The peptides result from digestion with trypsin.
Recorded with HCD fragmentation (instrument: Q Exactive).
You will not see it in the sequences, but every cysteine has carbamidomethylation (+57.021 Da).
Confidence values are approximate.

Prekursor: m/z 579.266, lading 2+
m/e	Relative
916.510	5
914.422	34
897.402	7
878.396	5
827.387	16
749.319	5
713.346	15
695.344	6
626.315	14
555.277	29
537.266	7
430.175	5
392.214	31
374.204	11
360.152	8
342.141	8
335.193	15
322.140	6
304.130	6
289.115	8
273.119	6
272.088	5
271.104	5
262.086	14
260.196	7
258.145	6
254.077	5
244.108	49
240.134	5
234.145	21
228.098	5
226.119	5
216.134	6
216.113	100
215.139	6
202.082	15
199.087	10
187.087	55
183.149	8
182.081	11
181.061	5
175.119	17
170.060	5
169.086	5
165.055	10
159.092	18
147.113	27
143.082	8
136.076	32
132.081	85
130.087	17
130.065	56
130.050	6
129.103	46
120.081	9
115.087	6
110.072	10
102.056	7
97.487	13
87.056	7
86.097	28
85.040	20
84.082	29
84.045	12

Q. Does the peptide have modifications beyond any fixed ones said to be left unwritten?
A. No reportable modification.

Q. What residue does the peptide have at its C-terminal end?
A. K = lysine.

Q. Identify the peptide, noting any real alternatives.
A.
- GWSNSAYGTSK | 99%

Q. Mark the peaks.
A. imm(K-17) at 84.082, imm(N) at 87.056, y1-18 at 129.103, y1-17 at 130.087, imm(Y) at 136.076, y1 at 147.113, imm(W) at 159.092, int(SN) at 202.082, a2 at 216.113, y2-18 at 216.134, y2 at 234.145, b2 at 244.108, int(SNS-18) at 271.104, int(NSA) at 273.119, int(SNS) at 289.115, int(SAY-18) at 304.130, int(SAY) at 322.140, y3 at 335.193, int(SNSA) at 360.152, y4-18 at 374.204, y4 at 392.214, y5-18 at 537.266, y5 at 555.277, y6 at 626.315, y7 at 713.346, y8 at 827.387, y9-17 at 897.402, y9 at 914.422

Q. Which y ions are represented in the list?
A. y1, y2, y3, y4, y5, y6, y7, y8 and y9.